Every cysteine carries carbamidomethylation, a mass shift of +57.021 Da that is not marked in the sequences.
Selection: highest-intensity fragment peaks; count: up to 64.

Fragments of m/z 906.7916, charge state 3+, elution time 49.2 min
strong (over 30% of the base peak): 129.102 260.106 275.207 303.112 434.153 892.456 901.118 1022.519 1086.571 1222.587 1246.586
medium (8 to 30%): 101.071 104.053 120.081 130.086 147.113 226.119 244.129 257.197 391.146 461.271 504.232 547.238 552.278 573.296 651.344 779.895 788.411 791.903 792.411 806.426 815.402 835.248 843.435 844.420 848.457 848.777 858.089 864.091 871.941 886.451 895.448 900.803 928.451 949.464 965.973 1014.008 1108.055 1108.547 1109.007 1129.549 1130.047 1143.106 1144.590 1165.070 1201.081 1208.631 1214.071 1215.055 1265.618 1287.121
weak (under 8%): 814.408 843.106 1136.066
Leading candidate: [Carbamyl]-MQMLKLDKENALDRAEQAEADKK (prob. 50%); [Carbamyl]-MQMLKLDKENAIDRAEQAEADKK (prob. 50%)
The I/L forms fit the peaks equally well.
Neutral mass: 2717.353 Da
Annotated peaks for the leading candidate:
| m/z | ion |
|---|---|
| 101.071 | imm. Q |
| 104.053 | imm. M |
| 129.102 | y1-H2O |
| 130.086 | y1-NH3 |
| 147.113 | y1 |
| 244.129 | internal DK |
| 257.197 | y2-H2O |
| 260.106 | internal QM |
| 275.207 | y2 |
| 303.112 | b2 |
| 434.153 | b3 |
| 461.271 | y4 |
| 547.238 | b4 |
| 573.296 | y10²⁺ |
| 779.895 | y14²⁺ |
| 788.411 | b6 |
| 844.420 | y15²⁺ |
| 848.777 | y22³⁺ |
| 901.118 | precursor-NH3³⁺ |
| 965.973 | y17²⁺ |
| 1014.008 | y18-NH3²⁺ |
| 1022.519 | y18²⁺ |
| 1086.571 | y19²⁺ |
| 1129.549 | b19²⁺ |
| 1130.047 | b19²⁺ isotope |
| 1143.106 | y20²⁺ |
| 1165.070 | b20²⁺ |
| 1208.631 | y21²⁺ |
| 1214.071 | b21-NH3²⁺ |
| 1222.587 | b21²⁺ |

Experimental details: Source species: Homo sapiens. Experimental condition: run type: fraction series; material: ureter tissue; clinical group: healthy; extract: whole tissue protein extract, OFFGel isoelectric focusing prefractionation, tryptic digest; method: Q Exactive, 120 min reversed-phase gradient, DDA; fraction: OFFGel fraction 2. The proteins underwent trypsin digestion. Peptides were fragmented with HCD.